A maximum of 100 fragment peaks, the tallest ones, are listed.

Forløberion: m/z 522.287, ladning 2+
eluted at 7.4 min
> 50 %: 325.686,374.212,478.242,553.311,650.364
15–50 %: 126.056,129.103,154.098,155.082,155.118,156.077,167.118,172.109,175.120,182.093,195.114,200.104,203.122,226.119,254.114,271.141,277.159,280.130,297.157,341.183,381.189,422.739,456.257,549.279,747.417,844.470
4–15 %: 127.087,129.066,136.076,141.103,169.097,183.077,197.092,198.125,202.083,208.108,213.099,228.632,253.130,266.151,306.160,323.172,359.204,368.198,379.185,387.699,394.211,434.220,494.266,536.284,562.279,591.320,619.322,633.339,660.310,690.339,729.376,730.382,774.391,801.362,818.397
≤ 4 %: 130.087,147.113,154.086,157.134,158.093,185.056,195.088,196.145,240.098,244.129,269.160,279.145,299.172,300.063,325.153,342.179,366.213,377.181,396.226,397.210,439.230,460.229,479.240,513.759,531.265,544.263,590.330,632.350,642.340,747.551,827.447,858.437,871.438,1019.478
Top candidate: QAPPPPPPSR
How sure: firm, 99%
Lower-ranked matches: none found
Modified residues: none
Molecular formula: C47H74N14O13
Share of listed intensity explained: 54%
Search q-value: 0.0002
Precursor neutral mass: 1042.559 Da
Assigned peaks: 141.103 = int. AP-CO; 158.093 = y1-NH3; 167.118 = int. PP-CO; 169.097 = int. AP; 172.109 = a2; 175.120 = y1; 182.093 = b2-H2O; 183.077 = b2-NH3; 195.114 = int. PP; 200.104 = b2; 266.151 = int. APP; 269.160 = a3; 277.159 = y5^2; 279.145 = b3-H2O; 280.130 = b3-NH3; 297.157 = b3; 325.686 = y6^2; 342.179 = y3-NH3; 359.204 = y3; 366.213 = a4; 374.212 = y7^2; 377.181 = b4-NH3; 394.211 = b4; 422.739 = y8^2; 439.230 = y4-NH3; 456.257 = y4; 536.284 = y5-NH3; 553.311 = y5; 632.350 = y6-H2O; 633.339 = y6-NH3; 650.364 = y6; 747.417 = y7; 827.447 = y8-NH3; 844.470 = y8

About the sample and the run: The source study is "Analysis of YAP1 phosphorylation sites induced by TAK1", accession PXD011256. Sample species: Homo sapiens. Experimental condition: strain: HEK293T; material: cells; genotype: Flag-YAP with HA-TAK1 kinase-dead overexpression; extract: anti-Flag immunoprecipitate (YAP). Digestion enzyme: trypsin. Instrument and fragmentation method: LTQ Orbitrap Elite, HCD.